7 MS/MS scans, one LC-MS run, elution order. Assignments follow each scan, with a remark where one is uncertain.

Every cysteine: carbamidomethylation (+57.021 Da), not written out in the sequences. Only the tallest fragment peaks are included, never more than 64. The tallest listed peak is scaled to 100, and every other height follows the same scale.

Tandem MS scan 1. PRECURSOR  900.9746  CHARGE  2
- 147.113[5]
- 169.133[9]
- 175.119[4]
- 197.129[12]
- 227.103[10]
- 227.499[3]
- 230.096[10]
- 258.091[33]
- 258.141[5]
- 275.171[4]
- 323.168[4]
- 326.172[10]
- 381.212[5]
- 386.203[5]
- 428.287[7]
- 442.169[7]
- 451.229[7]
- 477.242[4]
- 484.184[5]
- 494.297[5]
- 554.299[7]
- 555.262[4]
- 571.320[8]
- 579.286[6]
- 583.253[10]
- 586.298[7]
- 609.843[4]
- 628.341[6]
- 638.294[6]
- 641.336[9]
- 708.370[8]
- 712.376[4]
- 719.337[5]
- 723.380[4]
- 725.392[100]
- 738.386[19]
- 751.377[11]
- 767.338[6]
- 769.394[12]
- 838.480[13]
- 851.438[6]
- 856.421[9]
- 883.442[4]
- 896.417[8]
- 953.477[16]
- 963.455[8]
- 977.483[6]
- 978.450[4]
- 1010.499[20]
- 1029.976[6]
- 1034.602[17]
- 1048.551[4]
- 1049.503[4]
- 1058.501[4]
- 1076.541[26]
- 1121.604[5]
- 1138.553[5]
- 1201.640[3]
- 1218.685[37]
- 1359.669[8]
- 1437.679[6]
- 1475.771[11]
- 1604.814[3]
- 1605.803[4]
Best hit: VPEPCPSPVIPGPAQQK
P(correct): 99%
Mods: only the fixed ones; Matched intensity: 69%; Precursor neutral mass: 1799.935 Da
Fragment assignments:
- 147.113[5] (y1)
- 169.133[9] (a2)
- 175.119[4] (unknown)
- 197.129[12] (b2)
- 227.103[10] (PE internal)
- 227.499[3] (unknown)
- 230.096[10] (PC-CO internal)
- 258.091[33] (PC internal)
- 258.141[5] (y2-NH3)
- 275.171[4] (y2)
- 323.168[4] (unknown)
- 326.172[10] (b3)
- 381.212[5] (PSPV internal)
- 386.203[5] (y3-NH3)
- 428.287[7] (unknown)
- 442.169[7] (unknown)
- 451.229[7] (PGPAQ internal)
- 477.242[4] (unknown)
- 484.184[5] (PEPC internal)
- 494.297[5] (PSPVI internal)
- 554.299[7] (y5-NH3)
- 555.262[4] (a5)
- 571.320[8] (y5)
- 579.286[6] (PGPAQQ internal)
- 583.253[10] (b5)
- 586.298[7] (unknown)
- 609.843[4] (y12++)
- 628.341[6] (y6)
- 638.294[6] (PCPSPV internal)
- 641.336[9] (unknown)
- 708.370[8] (y7-NH3)
- 712.376[4] (unknown)
- 719.337[5] (unknown)
- 723.380[4] (unknown)
- 725.392[100] (y7)
- 738.386[19] (y14++)
- 751.377[11] (unknown)
- 767.338[6] (b7)
- 769.394[12] (unknown)
- 838.480[13] (y8)
- 851.438[6] (y16++)
- 856.421[9] (unknown)
- 883.442[4] (unknown)
- 896.417[8] (unknown)
- 953.477[16] (unknown)
- 963.455[8] (b9)
- 977.483[6] (unknown)
- 978.450[4] (unknown)
- 1010.499[20] (unknown)
- 1029.976[6] (unknown)
- 1034.602[17] (y10)
- 1048.551[4] (a10)
- 1049.503[4] (unknown)
- 1058.501[4] (unknown)
- 1076.541[26] (b10)
- 1121.604[5] (unknown)
- 1138.553[5] (unknown)
- 1201.640[3] (unknown)
- 1218.685[37] (y12)
- 1359.669[8] (unknown)
- 1437.679[6] (unknown)
- 1475.771[11] (y14)
- 1604.814[3] (y15)
- 1605.803[4] (unknown)

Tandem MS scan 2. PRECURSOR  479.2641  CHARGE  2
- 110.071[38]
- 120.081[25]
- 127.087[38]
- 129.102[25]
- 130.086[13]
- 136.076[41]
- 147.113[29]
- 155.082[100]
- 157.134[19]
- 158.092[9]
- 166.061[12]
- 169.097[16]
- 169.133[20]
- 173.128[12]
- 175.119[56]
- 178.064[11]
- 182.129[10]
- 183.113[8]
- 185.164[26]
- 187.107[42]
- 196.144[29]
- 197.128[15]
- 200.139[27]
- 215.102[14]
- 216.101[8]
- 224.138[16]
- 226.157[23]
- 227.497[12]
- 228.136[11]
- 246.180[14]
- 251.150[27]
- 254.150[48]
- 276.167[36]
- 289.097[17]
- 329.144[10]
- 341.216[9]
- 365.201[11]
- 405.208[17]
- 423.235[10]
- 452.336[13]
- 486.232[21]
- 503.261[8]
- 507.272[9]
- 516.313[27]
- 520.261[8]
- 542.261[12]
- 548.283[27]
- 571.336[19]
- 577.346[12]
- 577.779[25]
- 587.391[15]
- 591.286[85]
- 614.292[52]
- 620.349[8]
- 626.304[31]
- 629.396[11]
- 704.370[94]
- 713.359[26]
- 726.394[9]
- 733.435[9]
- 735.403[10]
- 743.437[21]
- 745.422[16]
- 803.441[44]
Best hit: GPVLWETR
P(correct): 99%
Mods: none; Matched intensity: 36%; Precursor neutral mass: 956.514 Da
Fragment assignments:
- 110.071[38] (unknown)
- 120.081[25] (unknown)
- 127.087[38] (a2)
- 129.102[25] (unknown)
- 130.086[13] (unknown)
- 136.076[41] (unknown)
- 147.113[29] (unknown)
- 155.082[100] (b2)
- 157.134[19] (unknown)
- 158.092[9] (y1-NH3)
- 166.061[12] (unknown)
- 169.097[16] (unknown)
- 169.133[20] (unknown)
- 173.128[12] (unknown)
- 175.119[56] (y1)
- 178.064[11] (unknown)
- 182.129[10] (unknown)
- 183.113[8] (unknown)
- 185.164[26] (unknown)
- 187.107[42] (unknown)
- 196.144[29] (unknown)
- 197.128[15] (unknown)
- 200.139[27] (unknown)
- 215.102[14] (unknown)
- 216.101[8] (unknown)
- 224.138[16] (unknown)
- 226.157[23] (a3)
- 227.497[12] (unknown)
- 228.136[11] (unknown)
- 246.180[14] (unknown)
- 251.150[27] (unknown)
- 254.150[48] (b3)
- 276.167[36] (y2)
- 289.097[17] (unknown)
- 329.144[10] (unknown)
- 341.216[9] (unknown)
- 365.201[11] (unknown)
- 405.208[17] (y3)
- 423.235[10] (unknown)
- 452.336[13] (unknown)
- 486.232[21] (unknown)
- 503.261[8] (unknown)
- 507.272[9] (unknown)
- 516.313[27] (unknown)
- 520.261[8] (unknown)
- 542.261[12] (unknown)
- 548.283[27] (unknown)
- 571.336[19] (unknown)
- 577.346[12] (unknown)
- 577.779[25] (unknown)
- 587.391[15] (unknown)
- 591.286[85] (y4)
- 614.292[52] (unknown)
- 620.349[8] (unknown)
- 626.304[31] (unknown)
- 629.396[11] (unknown)
- 704.370[94] (y5)
- 713.359[26] (unknown)
- 726.394[9] (unknown)
- 733.435[9] (unknown)
- 735.403[10] (unknown)
- 743.437[21] (unknown)
- 745.422[16] (unknown)
- 803.441[44] (y6)

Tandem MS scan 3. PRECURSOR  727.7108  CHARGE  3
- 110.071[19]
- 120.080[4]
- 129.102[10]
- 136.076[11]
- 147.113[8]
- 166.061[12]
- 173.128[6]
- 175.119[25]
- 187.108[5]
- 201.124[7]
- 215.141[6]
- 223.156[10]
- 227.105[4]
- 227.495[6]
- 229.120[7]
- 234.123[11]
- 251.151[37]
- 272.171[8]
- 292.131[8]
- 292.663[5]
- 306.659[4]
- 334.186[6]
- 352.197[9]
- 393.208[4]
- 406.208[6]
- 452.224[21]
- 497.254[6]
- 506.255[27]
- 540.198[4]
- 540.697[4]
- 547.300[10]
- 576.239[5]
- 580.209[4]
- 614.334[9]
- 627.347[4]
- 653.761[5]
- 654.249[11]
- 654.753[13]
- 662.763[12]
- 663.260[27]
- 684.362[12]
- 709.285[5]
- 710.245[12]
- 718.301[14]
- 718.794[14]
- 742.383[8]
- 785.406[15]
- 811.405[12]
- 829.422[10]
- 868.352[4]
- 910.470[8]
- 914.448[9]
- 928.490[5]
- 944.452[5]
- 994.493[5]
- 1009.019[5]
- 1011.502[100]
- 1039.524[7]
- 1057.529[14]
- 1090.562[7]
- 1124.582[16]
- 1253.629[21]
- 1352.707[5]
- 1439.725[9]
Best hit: LHTVYQSVELPETHQMLR
P(correct): 99%
Mods: none; Matched intensity: 65%; Precursor neutral mass: 2180.111 Da
Fragment assignments:
- 110.071[19] (Imm-H)
- 120.080[4] (unknown)
- 129.102[10] (unknown)
- 136.076[11] (Imm-Y)
- 147.113[8] (unknown)
- 166.061[12] (unknown)
- 173.128[6] (TV-CO internal)
- 175.119[25] (y1)
- 187.108[5] (SV internal)
- 201.124[7] (TV internal)
- 215.141[6] (unknown)
- 223.156[10] (a2)
- 227.105[4] (PE internal)
- 227.495[6] (unknown)
- 229.120[7] (VE internal)
- 234.123[11] (unknown)
- 251.151[37] (b2)
- 272.171[8] (unknown)
- 292.131[8] (YQ internal)
- 292.663[5] (unknown)
- 306.659[4] (unknown)
- 334.186[6] (b3-H2O)
- 352.197[9] (b3)
- 393.208[4] (y6++)
- 406.208[6] (b7-H2O++)
- 452.224[21] (unknown)
- 497.254[6] (y8-H2O++)
- 506.255[27] (y8++)
- 540.198[4] (unknown)
- 540.697[4] (unknown)
- 547.300[10] (y4)
- 576.239[5] (unknown)
- 580.209[4] (unknown)
- 614.334[9] (b5)
- 627.347[4] (unknown)
- 653.761[5] (unknown)
- 654.249[11] (unknown)
- 654.753[13] (unknown)
- 662.763[12] (unknown)
- 663.260[27] (unknown)
- 684.362[12] (y5)
- 709.285[5] (unknown)
- 710.245[12] (unknown)
- 718.301[14] (unknown)
- 718.794[14] (unknown)
- 742.383[8] (b6)
- 785.406[15] (y6)
- 811.405[12] (b7-H2O)
- 829.422[10] (b7)
- 868.352[4] (unknown)
- 910.470[8] (b8-H2O)
- 914.448[9] (y7)
- 928.490[5] (b8)
- 944.452[5] (unknown)
- 994.493[5] (unknown)
- 1009.019[5] (unknown)
- 1011.502[100] (y8)
- 1039.524[7] (b9-H2O)
- 1057.529[14] (b9)
- 1090.562[7] (unknown)
- 1124.582[16] (y9)
- 1253.629[21] (y10)
- 1352.707[5] (y11)
- 1439.725[9] (y12)

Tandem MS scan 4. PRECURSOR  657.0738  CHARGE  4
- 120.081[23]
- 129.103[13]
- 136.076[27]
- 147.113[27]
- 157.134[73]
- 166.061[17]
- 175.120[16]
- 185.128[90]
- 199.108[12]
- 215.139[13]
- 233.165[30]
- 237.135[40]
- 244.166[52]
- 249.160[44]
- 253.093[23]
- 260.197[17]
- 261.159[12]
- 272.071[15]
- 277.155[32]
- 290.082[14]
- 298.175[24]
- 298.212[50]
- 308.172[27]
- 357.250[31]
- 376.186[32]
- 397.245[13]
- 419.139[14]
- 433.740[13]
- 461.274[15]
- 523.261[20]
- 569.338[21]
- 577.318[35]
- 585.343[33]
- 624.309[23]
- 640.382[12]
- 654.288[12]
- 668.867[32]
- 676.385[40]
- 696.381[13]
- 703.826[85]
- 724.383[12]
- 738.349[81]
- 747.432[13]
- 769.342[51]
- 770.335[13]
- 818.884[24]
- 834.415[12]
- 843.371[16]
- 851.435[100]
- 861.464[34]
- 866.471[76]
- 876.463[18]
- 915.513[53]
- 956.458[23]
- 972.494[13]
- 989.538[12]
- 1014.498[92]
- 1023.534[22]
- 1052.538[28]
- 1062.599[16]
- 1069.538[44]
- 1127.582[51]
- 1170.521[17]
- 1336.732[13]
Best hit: VHAIQCDVRDPDMVQNAVSETIK
P(correct): 99%
Mods: only the fixed ones; Matched intensity: 22%; Precursor neutral mass: 2624.266 Da
Fragment assignments:
- 120.081[23] (unknown)
- 129.103[13] (y1-H2O)
- 136.076[27] (unknown)
- 147.113[27] (y1)
- 157.134[73] (unknown)
- 166.061[17] (unknown)
- 175.120[16] (unknown)
- 185.128[90] (unknown)
- 199.108[12] (unknown)
- 215.139[13] (unknown)
- 233.165[30] (unknown)
- 237.135[40] (b2)
- 244.166[52] (unknown)
- 249.160[44] (unknown)
- 253.093[23] (unknown)
- 260.197[17] (y2)
- 261.159[12] (unknown)
- 272.071[15] (unknown)
- 277.155[32] (unknown)
- 290.082[14] (unknown)
- 298.175[24] (unknown)
- 298.212[50] (unknown)
- 308.172[27] (b3)
- 357.250[31] (unknown)
- 376.186[32] (unknown)
- 397.245[13] (unknown)
- 419.139[14] (unknown)
- 433.740[13] (unknown)
- 461.274[15] (unknown)
- 523.261[20] (unknown)
- 569.338[21] (unknown)
- 577.318[35] (y5)
- 585.343[33] (unknown)
- 624.309[23] (unknown)
- 640.382[12] (unknown)
- 654.288[12] (unknown)
- 668.867[32] (unknown)
- 676.385[40] (y6)
- 696.381[13] (unknown)
- 703.826[85] (b12++)
- 724.383[12] (unknown)
- 738.349[81] (unknown)
- 747.432[13] (y7)
- 769.342[51] (b13++)
- 770.335[13] (unknown)
- 818.884[24] (b14++)
- 834.415[12] (unknown)
- 843.371[16] (unknown)
- 851.435[100] (unknown)
- 861.464[34] (y8)
- 866.471[76] (unknown)
- 876.463[18] (unknown)
- 915.513[53] (unknown)
- 956.458[23] (unknown)
- 972.494[13] (y9-NH3)
- 989.538[12] (y9)
- 1014.498[92] (unknown)
- 1023.534[22] (unknown)
- 1052.538[28] (unknown)
- 1062.599[16] (unknown)
- 1069.538[44] (unknown)
- 1127.582[51] (unknown)
- 1170.521[17] (unknown)
- 1336.732[13] (unknown)
Likely co-fragmented peptide: AILYLNTGYQR (2+, m/z 656.35): 175.12 y1, 185.13 b2, 298.21 b3, 461.27 b4, 523.26 y4, 624.31 y5, 738.35 y6, 851.44 y7, 1014.50 y8, 1127.58 y9

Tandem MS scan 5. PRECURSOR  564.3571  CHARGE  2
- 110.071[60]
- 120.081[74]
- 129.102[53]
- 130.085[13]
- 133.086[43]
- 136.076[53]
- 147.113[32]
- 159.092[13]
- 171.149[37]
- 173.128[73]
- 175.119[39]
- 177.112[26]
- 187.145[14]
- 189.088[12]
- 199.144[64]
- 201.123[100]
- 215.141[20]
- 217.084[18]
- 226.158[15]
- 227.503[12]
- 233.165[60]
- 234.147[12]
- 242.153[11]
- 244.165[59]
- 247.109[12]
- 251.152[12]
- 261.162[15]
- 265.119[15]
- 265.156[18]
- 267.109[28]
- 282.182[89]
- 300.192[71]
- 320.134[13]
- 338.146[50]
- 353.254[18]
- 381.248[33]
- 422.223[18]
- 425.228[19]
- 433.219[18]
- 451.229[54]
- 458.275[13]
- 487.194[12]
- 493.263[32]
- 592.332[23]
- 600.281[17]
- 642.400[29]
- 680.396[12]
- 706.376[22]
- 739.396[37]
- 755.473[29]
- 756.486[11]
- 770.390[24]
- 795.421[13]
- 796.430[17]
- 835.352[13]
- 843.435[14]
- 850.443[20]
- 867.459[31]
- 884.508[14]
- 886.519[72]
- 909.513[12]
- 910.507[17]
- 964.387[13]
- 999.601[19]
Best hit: KIMLALPSVR
P(correct): 90%
Mods: none; Matched intensity: 11%; Precursor neutral mass: 1126.700 Da
Fragment assignments:
- 110.071[60] (unknown)
- 120.081[74] (unknown)
- 129.102[53] (unknown)
- 130.085[13] (unknown)
- 133.086[43] (unknown)
- 136.076[53] (unknown)
- 147.113[32] (unknown)
- 159.092[13] (unknown)
- 171.149[37] (unknown)
- 173.128[73] (unknown)
- 175.119[39] (y1)
- 177.112[26] (unknown)
- 187.145[14] (unknown)
- 189.088[12] (unknown)
- 199.144[64] (unknown)
- 201.123[100] (unknown)
- 215.141[20] (unknown)
- 217.084[18] (unknown)
- 226.158[15] (unknown)
- 227.503[12] (unknown)
- 233.165[60] (unknown)
- 234.147[12] (unknown)
- 242.153[11] (unknown)
- 244.165[59] (unknown)
- 247.109[12] (unknown)
- 251.152[12] (unknown)
- 261.162[15] (unknown)
- 265.119[15] (unknown)
- 265.156[18] (unknown)
- 267.109[28] (unknown)
- 282.182[89] (unknown)
- 300.192[71] (unknown)
- 320.134[13] (unknown)
- 338.146[50] (unknown)
- 353.254[18] (unknown)
- 381.248[33] (unknown)
- 422.223[18] (unknown)
- 425.228[19] (unknown)
- 433.219[18] (unknown)
- 451.229[54] (unknown)
- 458.275[13] (y4)
- 487.194[12] (unknown)
- 493.263[32] (unknown)
- 592.332[23] (unknown)
- 600.281[17] (unknown)
- 642.400[29] (y6)
- 680.396[12] (unknown)
- 706.376[22] (unknown)
- 739.396[37] (unknown)
- 755.473[29] (y7)
- 756.486[11] (unknown)
- 770.390[24] (unknown)
- 795.421[13] (unknown)
- 796.430[17] (unknown)
- 835.352[13] (unknown)
- 843.435[14] (unknown)
- 850.443[20] (unknown)
- 867.459[31] (unknown)
- 884.508[14] (unknown)
- 886.519[72] (y8)
- 909.513[12] (unknown)
- 910.507[17] (unknown)
- 964.387[13] (unknown)
- 999.601[19] (y9)

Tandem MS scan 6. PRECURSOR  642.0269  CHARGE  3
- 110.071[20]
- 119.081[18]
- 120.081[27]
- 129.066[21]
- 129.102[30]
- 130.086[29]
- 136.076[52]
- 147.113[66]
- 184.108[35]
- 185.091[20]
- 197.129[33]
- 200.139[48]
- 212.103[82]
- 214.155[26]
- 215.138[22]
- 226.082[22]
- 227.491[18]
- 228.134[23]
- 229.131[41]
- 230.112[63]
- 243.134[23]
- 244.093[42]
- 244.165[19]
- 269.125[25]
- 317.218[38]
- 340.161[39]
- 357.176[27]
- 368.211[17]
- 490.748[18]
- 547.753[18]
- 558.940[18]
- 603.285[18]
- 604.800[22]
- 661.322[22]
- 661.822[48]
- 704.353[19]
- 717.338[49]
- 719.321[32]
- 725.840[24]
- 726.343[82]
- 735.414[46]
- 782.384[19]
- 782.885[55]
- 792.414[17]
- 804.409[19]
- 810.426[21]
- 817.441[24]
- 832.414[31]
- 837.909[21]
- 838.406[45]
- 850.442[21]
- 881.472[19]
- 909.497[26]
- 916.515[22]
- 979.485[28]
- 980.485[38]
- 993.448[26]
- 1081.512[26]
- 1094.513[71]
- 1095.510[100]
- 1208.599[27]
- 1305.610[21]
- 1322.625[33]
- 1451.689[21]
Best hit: RPVPLCSVVVINSQLDK
P(correct): 90%
Mods: only the fixed ones; Matched intensity: 12%; Precursor neutral mass: 1923.059 Da
Fragment assignments:
- 110.071[20] (unknown)
- 119.081[18] (unknown)
- 120.081[27] (unknown)
- 129.066[21] (unknown)
- 129.102[30] (y1-H2O)
- 130.086[29] (y1-NH3)
- 136.076[52] (unknown)
- 147.113[66] (y1)
- 184.108[35] (unknown)
- 185.091[20] (unknown)
- 197.129[33] (unknown)
- 200.139[48] (unknown)
- 212.103[82] (unknown)
- 214.155[26] (unknown)
- 215.138[22] (unknown)
- 226.082[22] (unknown)
- 227.491[18] (unknown)
- 228.134[23] (unknown)
- 229.131[41] (unknown)
- 230.112[63] (unknown)
- 243.134[23] (unknown)
- 244.093[42] (unknown)
- 244.165[19] (unknown)
- 269.125[25] (unknown)
- 317.218[38] (unknown)
- 340.161[39] (unknown)
- 357.176[27] (unknown)
- 368.211[17] (unknown)
- 490.748[18] (unknown)
- 547.753[18] (unknown)
- 558.940[18] (unknown)
- 603.285[18] (unknown)
- 604.800[22] (unknown)
- 661.322[22] (unknown)
- 661.822[48] (unknown)
- 704.353[19] (y6)
- 717.338[49] (unknown)
- 719.321[32] (unknown)
- 725.840[24] (unknown)
- 726.343[82] (unknown)
- 735.414[46] (unknown)
- 782.384[19] (unknown)
- 782.885[55] (unknown)
- 792.414[17] (b7-H2O)
- 804.409[19] (unknown)
- 810.426[21] (b7)
- 817.441[24] (y7)
- 832.414[31] (unknown)
- 837.909[21] (unknown)
- 838.406[45] (unknown)
- 850.442[21] (unknown)
- 881.472[19] (unknown)
- 909.497[26] (b8)
- 916.515[22] (y8)
- 979.485[28] (unknown)
- 980.485[38] (unknown)
- 993.448[26] (unknown)
- 1081.512[26] (unknown)
- 1094.513[71] (unknown)
- 1095.510[100] (unknown)
- 1208.599[27] (unknown)
- 1305.610[21] (unknown)
- 1322.625[33] (unknown)
- 1451.689[21] (unknown)

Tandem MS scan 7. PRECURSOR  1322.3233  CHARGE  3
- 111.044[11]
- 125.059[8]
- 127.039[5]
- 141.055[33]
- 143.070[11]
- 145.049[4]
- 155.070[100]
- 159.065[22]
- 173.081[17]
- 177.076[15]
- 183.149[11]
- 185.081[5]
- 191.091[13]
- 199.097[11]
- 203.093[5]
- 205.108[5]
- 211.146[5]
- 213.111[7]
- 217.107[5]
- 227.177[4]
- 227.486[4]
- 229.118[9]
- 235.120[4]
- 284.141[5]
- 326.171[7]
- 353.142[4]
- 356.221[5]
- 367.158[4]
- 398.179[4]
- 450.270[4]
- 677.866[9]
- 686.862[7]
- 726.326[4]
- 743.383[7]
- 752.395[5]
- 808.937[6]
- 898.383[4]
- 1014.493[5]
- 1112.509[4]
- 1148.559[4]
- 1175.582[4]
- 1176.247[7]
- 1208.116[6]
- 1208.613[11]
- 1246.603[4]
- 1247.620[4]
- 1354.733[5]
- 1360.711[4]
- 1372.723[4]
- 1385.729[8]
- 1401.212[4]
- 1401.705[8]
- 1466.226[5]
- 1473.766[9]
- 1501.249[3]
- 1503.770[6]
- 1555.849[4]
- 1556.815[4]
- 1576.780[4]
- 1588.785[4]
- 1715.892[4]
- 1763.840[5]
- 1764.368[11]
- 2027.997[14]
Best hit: VEPIPWNQAEGDLTPDEVVSLVNQGLQEGERDFGVK
P(correct): 60%
Precursor neutral mass: 3963.948 Da
Fragment assignments:
- 111.044[11] (unknown)
- 125.059[8] (unknown)
- 127.039[5] (unknown)
- 141.055[33] (unknown)
- 143.070[11] (unknown)
- 145.049[4] (unknown)
- 155.070[100] (unknown)
- 159.065[22] (unknown)
- 173.081[17] (unknown)
- 177.076[15] (unknown)
- 183.149[11] (unknown)
- 185.081[5] (unknown)
- 191.091[13] (unknown)
- 199.097[11] (unknown)
- 203.093[5] (unknown)
- 205.108[5] (unknown)
- 211.146[5] (unknown)
- 213.111[7] (unknown)
- 217.107[5] (unknown)
- 227.177[4] (unknown)
- 227.486[4] (unknown)
- 229.118[9] (b2)
- 235.120[4] (unknown)
- 284.141[5] (unknown)
- 326.171[7] (b3)
- 353.142[4] (unknown)
- 356.221[5] (unknown)
- 367.158[4] (unknown)
- 398.179[4] (unknown)
- 450.270[4] (y4)
- 677.866[9] (unknown)
- 686.862[7] (unknown)
- 726.326[4] (unknown)
- 743.383[7] (unknown)
- 752.395[5] (unknown)
- 808.937[6] (unknown)
- 898.383[4] (unknown)
- 1014.493[5] (unknown)
- 1112.509[4] (unknown)
- 1148.559[4] (unknown)
- 1175.582[4] (unknown)
- 1176.247[7] (unknown)
- 1208.116[6] (y22++)
- 1208.613[11] (y22++ isotope)
- 1246.603[4] (unknown)
- 1247.620[4] (unknown)
- 1354.733[5] (unknown)
- 1360.711[4] (unknown)
- 1372.723[4] (unknown)
- 1385.729[8] (unknown)
- 1401.212[4] (y26++)
- 1401.705[8] (y26++ isotope)
- 1466.226[5] (unknown)
- 1473.766[9] (unknown)
- 1501.249[3] (y28++)
- 1503.770[6] (unknown)
- 1555.849[4] (unknown)
- 1556.815[4] (unknown)
- 1576.780[4] (y14)
- 1588.785[4] (unknown)
- 1715.892[4] (unknown)
- 1763.840[5] (y32++)
- 1764.368[11] (unknown)
- 2027.997[14] (unknown)

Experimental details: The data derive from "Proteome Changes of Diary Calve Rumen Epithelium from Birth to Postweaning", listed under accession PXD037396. Source species: Bos taurus. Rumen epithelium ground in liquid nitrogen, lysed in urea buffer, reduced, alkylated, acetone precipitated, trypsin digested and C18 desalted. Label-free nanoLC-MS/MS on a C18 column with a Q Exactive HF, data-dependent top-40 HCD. Experimental condition: strain: Holstein; material: rumen epithelium. The proteins had been digested by trypsin. The peptide ions were fragmented by HCD; the mass spectrometer was Q Exactive HF.